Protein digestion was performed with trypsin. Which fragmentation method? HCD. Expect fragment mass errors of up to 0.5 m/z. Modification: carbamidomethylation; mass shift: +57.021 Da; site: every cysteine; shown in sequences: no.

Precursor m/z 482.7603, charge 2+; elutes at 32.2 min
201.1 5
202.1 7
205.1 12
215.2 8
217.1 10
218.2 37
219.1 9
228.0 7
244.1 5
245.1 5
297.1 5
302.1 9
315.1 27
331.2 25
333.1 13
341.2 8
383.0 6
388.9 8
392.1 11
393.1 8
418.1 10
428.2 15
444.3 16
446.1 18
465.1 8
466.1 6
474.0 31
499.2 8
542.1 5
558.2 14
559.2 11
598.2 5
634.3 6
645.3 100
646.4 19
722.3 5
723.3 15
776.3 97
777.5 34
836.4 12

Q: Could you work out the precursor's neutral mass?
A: The calculation (m/z − 1.00728) × 2 returns 963.506 Da.

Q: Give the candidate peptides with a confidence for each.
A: STMSNLLAK 0.99

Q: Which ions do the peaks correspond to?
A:
201.1: y2-NH3
218.2: y2
302.1: b3-H2O
331.2: y3
388.9: y7++
444.3: y4
474.0: precursor-H2O++
558.2: y5
634.3: b6
645.3: y6
646.4: y6 iso1
776.3: y7
777.5: y7 iso1

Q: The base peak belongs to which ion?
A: mz=645.3; ion=y6; description=the last 6 residues (SNLLAK), charge 1+

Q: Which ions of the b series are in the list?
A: b6.

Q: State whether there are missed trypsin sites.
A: Count: 0.